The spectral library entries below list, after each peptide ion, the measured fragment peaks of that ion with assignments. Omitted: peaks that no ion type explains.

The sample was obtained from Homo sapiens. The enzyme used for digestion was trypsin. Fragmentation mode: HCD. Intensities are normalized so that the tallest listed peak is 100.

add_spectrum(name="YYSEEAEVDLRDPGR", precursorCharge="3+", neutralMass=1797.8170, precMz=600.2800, mzs=[136.076, 155.082, 158.093, 175.120, 189.088, 199.073, 201.088, 215.115, 217.083, 251.104, 270.194, 299.140, 311.183, 312.168, 327.135, 329.195, 346.126, 357.208, 385.221, 414.167, 444.221, 464.254, 564.298, 583.296, 628.816, 693.335, 713.412, 736.855, 809.381, 811.412, 818.395], intensities=[68, 1, 2, 17, 2, 1, 1, 1, 3, 1, 1, 48, 3, 5, 6, 100, 1, 13, 14, 1, 1, 1, 3, 1, 2, 1, 3, 14, 1, 1, 3], annotation=["immonium Y", "internal-PG", "y1-NH3", "y1", "internal-SE-CO", "internal-SE-H2O", "internal-EA", "y2-NH3", "internal-SE", "internal-YS", "internal-LR", "a2", "y3-H2O", "y3-NH3", "b2", "y3", "internal-SEE", "y6²⁺", "internal-DLR", "b3", "y4", "y8²⁺", "y10²⁺", "y5-NH3", "y11²⁺", "y12²⁺", "y6", "y13²⁺", "y14-H2O²⁺", "y7-NH3", "y14²⁺"])
Certainty: 99%

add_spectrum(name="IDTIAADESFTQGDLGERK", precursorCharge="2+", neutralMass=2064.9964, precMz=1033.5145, mzs=[229.119, 312.157, 330.166, 401.206, 602.363, 774.409, 812.378, 919.447, 1003.518, 1024.492, 1150.593, 1237.620, 1366.657, 1552.730, 1623.751], intensities=[27, 26, 82, 43, 100, 43, 40, 88, 32, 46, 46, 40, 41, 76, 90], annotation=["b2", "b3-H2O", "b3", "internal-DTIA", "y5", "y7", "y15²⁺", "y17²⁺", "y9", "p-H2O²⁺", "y10", "y11", "y12", "y14", "y15"])
Certainty: 99%

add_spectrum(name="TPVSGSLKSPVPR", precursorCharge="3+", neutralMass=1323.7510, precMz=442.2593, mzs=[157.098, 158.093, 159.113, 169.134, 171.114, 175.120, 181.098, 185.092, 187.109, 197.129, 199.109, 201.124, 214.083, 232.093, 234.651, 242.188, 255.146, 266.151, 272.173, 278.168, 280.167, 284.162, 298.177, 331.162, 341.183, 342.215, 345.177, 371.241, 381.216, 408.578, 416.252, 424.222, 428.216, 468.295, 470.785, 505.294, 511.252, 514.301, 529.263, 537.317, 554.832, 555.328, 563.835, 612.362, 624.338, 683.423, 796.512, 883.541, 940.566, 1027.594], intensities=[4, 3, 2, 39, 26, 14, 3, 4, 3, 19, 12, 3, 3, 9, 14, 5, 22, 4, 41, 4, 6, 6, 5, 2, 4, 3, 5, 11, 2, 6, 4, 2, 6, 93, 6, 11, 4, 38, 3, 8, 5, 100, 26, 8, 4, 27, 6, 2, 7, 11], annotation=["internal-SP-CO", "y1-NH3", "internal-VS-CO", "internal-PV-CO", "a2", "y1", "b2-H2O", "internal-SP", "internal-VS", "internal-PV", "b2", "internal-SL", "internal-SGS-H2O", "internal-SGS", "y4²⁺", "internal-LK", "y2-NH3", "internal-PVS-H2O", "y2", "y5²⁺", "b3-H2O", "internal-PVS", "b3", "internal-VSGS", "internal-PVSG", "y6²⁺", "internal-SGSL", "y3", "internal-SPVP", "y12³⁺", "internal-SLKS", "b5-H2O", "internal-PVSGS", "y4", "y9²⁺", "y10-H2O²⁺", "b6-H2O", "y10²⁺", "b6", "y5-H2O", "y11-H2O²⁺", "y5", "y11²⁺", "y12²⁺", "b7-H2O", "y6", "y7", "y8", "y9", "y10"])
Certainty: 99%